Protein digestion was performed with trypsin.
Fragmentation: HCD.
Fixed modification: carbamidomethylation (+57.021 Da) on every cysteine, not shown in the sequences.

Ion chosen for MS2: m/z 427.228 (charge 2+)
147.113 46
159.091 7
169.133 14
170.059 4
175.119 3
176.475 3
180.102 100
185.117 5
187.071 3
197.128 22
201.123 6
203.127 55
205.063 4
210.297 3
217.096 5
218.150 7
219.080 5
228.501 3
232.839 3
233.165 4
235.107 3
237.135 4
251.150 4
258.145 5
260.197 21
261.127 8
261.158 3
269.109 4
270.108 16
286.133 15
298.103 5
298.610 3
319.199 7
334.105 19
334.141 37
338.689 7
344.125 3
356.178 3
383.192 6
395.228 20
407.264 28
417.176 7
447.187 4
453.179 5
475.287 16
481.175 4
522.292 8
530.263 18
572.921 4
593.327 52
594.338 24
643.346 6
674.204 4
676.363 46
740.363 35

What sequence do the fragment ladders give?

The precursor has m/z 427.228 and charge 2+, which gives a neutral mass of 852.441 Da.

y series | from C-terminus | start H2O + H+ (19.018):
y1 147.113: +128.095 = K
y2 260.197: +113.084 = L/I
y3 407.264: +147.067 = F
y4 522.292: +115.028 = D
y5 593.327: +71.035 = A
y6 740.363: +147.036 = M(+15.99)
Delta (MH+ - last y): 113.09 = L/I

Here is the b series, read from the N-terminus and starting from a proton (1.007):
b2 261.127: +260.120 = a mass that would fit L/I + M(+15.99), or P + Y
b? 447.187: +186.060 = a mass that would fit W, or A + D, or E + G
The gap from the last b ion to the whole peptide (MH+, less water) is 388.25, which corresponds to residues not identified by this step

The peptide that matches is LM(ox)ADFLK, with a calculated mass of 852.442 Da. Note that the steps do not separate L from I.

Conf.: almost certain, 99%
Identified fragments: 147.113 -> y(1), 197.128 -> b(2)-CH4SO, 260.197 -> y(2), 261.127 -> b(2), 334.105 -> M(ox)AD internal, 334.141 -> ADF internal, 383.192 -> b(4)-CH4SO, 395.228 -> precursor-CH4SO++, 407.264 -> y(3), 447.187 -> b(4), 481.175 -> M(ox)ADF internal, 522.292 -> y(4), 530.263 -> b(5)-CH4SO, 593.327 -> y(5), 643.346 -> b(6)-CH4SO, 676.363 -> y(6)-CH4SO, 740.363 -> y(6)